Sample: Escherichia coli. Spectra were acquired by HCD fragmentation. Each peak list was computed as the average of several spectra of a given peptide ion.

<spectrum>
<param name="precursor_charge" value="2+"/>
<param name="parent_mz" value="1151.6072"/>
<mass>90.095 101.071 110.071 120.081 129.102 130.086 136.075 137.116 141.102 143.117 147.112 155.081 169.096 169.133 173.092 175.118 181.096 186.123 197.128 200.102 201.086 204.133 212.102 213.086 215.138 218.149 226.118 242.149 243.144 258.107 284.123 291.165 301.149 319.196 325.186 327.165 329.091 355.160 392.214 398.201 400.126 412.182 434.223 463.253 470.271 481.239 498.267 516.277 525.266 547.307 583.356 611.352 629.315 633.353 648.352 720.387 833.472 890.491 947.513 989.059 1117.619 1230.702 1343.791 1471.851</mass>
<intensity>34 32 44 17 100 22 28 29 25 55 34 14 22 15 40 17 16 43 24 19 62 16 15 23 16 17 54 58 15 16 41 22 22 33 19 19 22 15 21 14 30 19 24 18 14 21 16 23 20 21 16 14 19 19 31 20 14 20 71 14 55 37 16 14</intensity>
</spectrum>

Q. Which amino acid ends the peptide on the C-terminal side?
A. Lysine (K).

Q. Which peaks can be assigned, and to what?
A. 147.11 y(1), 218.15 y(2), 319.20 y(3), 434.22 y(4), 547.31 y(5), 648.35 y(6), 833.47 y(8), 890.49 y(9), 947.51 y(10), 1117.62 y(12), 1230.70 y(13), 1343.79 y(14), 1471.85 y(16), 242.15 b(3), 129.10 y(1)-18, 130.09 y(1)-17, 525.27 b(6)-18, 143.12 a(2), 243.14 internal GGK, 301.15 internal TAQ, 101.07 imm. Q

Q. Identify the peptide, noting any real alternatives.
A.
* GIAETAQC(cam)GAILGIGGGKTLDTAK - almost certain, 99%

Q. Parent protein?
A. Glycerol dehydrogenase (gldA, P0A9S5), residues 78 to 101.

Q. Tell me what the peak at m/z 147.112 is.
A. Peak m/z 147.112 -> y(1): the last residue (K), charge 1+.